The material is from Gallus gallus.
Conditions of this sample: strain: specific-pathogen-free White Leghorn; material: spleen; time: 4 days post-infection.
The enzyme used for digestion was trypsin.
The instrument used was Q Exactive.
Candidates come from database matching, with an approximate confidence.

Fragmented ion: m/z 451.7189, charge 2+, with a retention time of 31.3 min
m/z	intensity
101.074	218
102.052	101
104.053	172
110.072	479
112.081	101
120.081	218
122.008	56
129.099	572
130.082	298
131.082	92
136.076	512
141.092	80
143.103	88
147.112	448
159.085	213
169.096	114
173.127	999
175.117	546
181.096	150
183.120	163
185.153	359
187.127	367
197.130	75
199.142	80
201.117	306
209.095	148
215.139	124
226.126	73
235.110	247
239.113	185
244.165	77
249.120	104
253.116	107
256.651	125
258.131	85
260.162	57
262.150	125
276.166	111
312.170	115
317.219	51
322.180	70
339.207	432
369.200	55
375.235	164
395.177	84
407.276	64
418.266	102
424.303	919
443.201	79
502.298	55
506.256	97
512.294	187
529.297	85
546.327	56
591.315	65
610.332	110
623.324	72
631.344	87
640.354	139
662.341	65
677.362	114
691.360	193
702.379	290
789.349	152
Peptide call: LC[+45.9877]QHLSR
Probability correct: 0.99
Alternative assignments: none
Precursor mass error: -3.3 ppm | Explained intensity: 18% | Bonds covered: 6 of 6 | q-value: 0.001 | Neutral mass: 901.423 Da
Ions assigned: 175.117 is y1 +R; 262.150 is y2 +S; 375.235 is y3 +L; 512.294 is y4 +H; 256.651 is y4 2+; 640.354 is y5 +Q; 789.349 is y6 +C[+45.9877]; 395.177 is y6 2+; 623.324 is y5-NH3; 312.170 is y5-NH3 2+; 443.201 is parent-NH3 2+; 110.072 is Imm-H